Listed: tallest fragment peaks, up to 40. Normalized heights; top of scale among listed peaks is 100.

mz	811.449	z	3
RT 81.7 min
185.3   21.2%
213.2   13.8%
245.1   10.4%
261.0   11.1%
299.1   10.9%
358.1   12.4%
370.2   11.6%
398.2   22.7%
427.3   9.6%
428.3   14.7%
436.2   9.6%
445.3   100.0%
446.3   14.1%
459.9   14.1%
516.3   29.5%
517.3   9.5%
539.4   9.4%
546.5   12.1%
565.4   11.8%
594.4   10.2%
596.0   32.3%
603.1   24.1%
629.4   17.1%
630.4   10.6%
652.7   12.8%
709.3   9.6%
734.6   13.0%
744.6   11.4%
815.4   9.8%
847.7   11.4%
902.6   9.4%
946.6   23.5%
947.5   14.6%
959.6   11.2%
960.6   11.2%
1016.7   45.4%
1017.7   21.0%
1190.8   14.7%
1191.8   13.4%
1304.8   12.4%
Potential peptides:
* VLNAIAQHVPFLLGGSADLAPSNK	very high
Chemical formula: C110H178N30O32; Monoisotopic mass: 2431.3223 Da; Matched intensity: 72%; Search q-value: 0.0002; Source protein: Transketolase (tkt, A0AAX3WE77); Position in protein: 384-407; Protein's organism: Methylorubrum extorquens; Neutral mass: 2431.325 Da
Ions assigned: a(2) = 185.3, b(2) = 213.2, b(4) = 398.2, y(4)-H2O = 427.3, y(4)-NH3 = 428.3, y(4) = 445.3, y(4) iso1 = 446.3, y(5) = 516.3, y(5) iso1 = 517.3, y(12) 2+ or b(6)-NH3 = 565.4, b(11) 2+ = 596.0, y(6) = 629.4, b(12) 2+ = 652.7, b(13) 2+ = 709.3, y(8) = 815.4, b(8) = 847.7, b(18) 2+ or y(9) = 902.6, b(9) = 946.6, b(9) iso1 = 947.5, y(10) = 959.6, y(11) = 1016.7, y(11) iso1 = 1017.7, b(11) = 1190.8, b(11) iso1 = 1191.8

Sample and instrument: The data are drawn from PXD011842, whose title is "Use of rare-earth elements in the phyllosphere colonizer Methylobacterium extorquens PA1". Derived from Methylorubrum extorquens PA1. Experimental condition: strain: PA1; material: bacterial cells. Proteins were proteolysed with trypsin. Tandem mass spectra were obtained on Orbitrap Fusion by means of HCD fragmentation. Fragment m/z values are accurate only to about 0.5.